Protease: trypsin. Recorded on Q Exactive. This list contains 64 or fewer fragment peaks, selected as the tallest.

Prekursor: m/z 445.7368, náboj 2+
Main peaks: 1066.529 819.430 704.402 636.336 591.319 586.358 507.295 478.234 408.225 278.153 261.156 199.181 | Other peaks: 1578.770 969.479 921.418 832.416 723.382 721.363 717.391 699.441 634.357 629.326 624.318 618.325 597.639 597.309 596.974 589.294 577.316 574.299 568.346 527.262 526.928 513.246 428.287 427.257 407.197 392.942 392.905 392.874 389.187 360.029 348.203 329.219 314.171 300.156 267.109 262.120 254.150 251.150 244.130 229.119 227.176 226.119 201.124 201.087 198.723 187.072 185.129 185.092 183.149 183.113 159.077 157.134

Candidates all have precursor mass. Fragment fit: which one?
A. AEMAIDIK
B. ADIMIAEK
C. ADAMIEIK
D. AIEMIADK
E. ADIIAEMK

E, peptide ADIIAEMK.

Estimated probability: 99%
Marked peaks: 159.077 a2+, 187.072 b2+, 278.153 y2+, 300.156 b3+, 314.171 int(IAE), 389.187 y3-H2O+, 407.197 y3+, 427.257 int(IIAE), 478.234 y4+, 591.319 y5+, 704.402 y6+, 819.430 y7+
Apparently also in the isolation window: LIDPPLHEFVPHDKEGQQK/5 at m/z 446.24, with 227.176 b2+, 589.294 y5+, 717.391 y6+, 832.416 y7+, 969.479 y8+, 1066.529 y9+, 1578.770 y13+